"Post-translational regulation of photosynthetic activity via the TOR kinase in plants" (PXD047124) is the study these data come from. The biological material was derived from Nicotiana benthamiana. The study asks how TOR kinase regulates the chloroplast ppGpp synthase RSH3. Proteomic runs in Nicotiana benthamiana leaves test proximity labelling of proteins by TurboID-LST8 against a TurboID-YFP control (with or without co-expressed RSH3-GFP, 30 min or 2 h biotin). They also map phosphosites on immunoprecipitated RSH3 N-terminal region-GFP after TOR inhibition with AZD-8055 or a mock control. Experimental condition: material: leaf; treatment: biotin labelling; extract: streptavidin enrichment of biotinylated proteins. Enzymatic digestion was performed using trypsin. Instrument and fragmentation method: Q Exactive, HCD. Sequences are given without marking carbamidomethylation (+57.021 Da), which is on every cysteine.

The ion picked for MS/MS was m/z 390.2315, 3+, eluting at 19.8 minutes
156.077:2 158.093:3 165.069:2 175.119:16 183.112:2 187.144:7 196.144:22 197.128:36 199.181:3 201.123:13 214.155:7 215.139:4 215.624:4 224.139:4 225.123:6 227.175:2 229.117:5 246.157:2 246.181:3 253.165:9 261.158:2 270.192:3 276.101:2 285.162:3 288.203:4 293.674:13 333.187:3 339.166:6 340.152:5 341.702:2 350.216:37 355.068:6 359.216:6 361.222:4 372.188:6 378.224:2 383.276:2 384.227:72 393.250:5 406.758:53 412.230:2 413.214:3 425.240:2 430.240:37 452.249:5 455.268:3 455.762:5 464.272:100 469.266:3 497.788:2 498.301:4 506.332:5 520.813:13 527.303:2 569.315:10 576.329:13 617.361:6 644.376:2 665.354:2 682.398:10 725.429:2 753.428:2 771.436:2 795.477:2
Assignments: y1-NH3 (158.093); y1 (175.119); internal-LL-CO (199.181); internal-LD-CO (201.123); a2 (214.155); y4++ (215.624); b2-H2O (224.139); b2-NH3 (225.123); internal-LL (227.175); internal-LD (229.117); y2 (246.157); internal-LR (270.192); y5-NH3++ (285.162); y5++ (293.674); y3 (333.187); b3-H2O (339.166); b3-NH3 (340.152); y6-NH3++ (341.702); y6++ (350.216); b6-H2O++ (361.222); internal-LLR (383.276); precursor-H2O+++ (384.227); y7++ (406.758); y4-H2O (412.230); y4-NH3 (413.214); y4 (430.240); b4-H2O (452.249); y8-H2O++ (455.268); y8-NH3++ (455.762); y8++ (464.272); b9++ (497.788); internal-DLLR (498.301); y9++ (520.813); y5-NH3 (569.315); y6-NH3 (682.398); y7-NH3 (795.477)
Likeliest peptide: QLDLLRPSAR (0.99)
Modified residues: none
Error: +0.2 ppm
Explained intensity: 75%
Bonds covered: 9 of 9
Stretches of unproven order: none